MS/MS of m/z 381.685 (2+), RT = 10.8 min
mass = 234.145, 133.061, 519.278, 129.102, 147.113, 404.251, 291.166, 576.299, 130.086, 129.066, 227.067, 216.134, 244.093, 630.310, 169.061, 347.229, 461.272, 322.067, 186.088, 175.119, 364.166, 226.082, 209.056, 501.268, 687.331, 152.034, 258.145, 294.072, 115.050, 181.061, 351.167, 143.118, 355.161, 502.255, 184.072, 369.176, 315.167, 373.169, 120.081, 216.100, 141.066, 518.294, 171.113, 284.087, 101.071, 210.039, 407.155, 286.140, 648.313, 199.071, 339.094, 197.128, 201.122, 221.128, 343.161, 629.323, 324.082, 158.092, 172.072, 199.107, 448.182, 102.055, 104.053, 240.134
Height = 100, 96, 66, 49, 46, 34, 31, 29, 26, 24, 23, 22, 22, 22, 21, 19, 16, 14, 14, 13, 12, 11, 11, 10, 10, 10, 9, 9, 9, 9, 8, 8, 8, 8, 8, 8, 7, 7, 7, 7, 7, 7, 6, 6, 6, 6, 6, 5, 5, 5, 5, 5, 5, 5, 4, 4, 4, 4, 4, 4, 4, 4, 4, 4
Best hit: NEDGSLK
Match probability: 0.95
Other possibilities: n/a
Monoisotopic mass: 761.3555 Da
Share of listed intensity explained: 37%
Backbone bonds with an ion: 4 of 6
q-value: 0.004
Taxon: Homo sapiens
Observed mass: 761.355 Da
Ion assignments: 102.055 immonium E; 129.102 y1-H2O; 130.086 y1-NH3; 147.113 y1; 216.100 a2; 226.082 b2-H2O; 227.067 b2-NH3; 240.134 internal GSL-H2O; 244.093 b2; 258.145 internal GSL; 347.229 y3; 373.169 precursor-NH3++; 404.251 y4; 501.268 y5-H2O; 502.255 y5-NH3; 519.278 y5; 630.310 y6-H2O

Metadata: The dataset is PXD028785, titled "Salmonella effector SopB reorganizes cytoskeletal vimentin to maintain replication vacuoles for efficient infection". Source species: Homo sapiens. The sample: material: cell lysate; extract: anti-vimentin immunoprecipitation. The proteins were cleaved with trypsin. MS instrument: Q Exactive HF | fragmentation: HCD.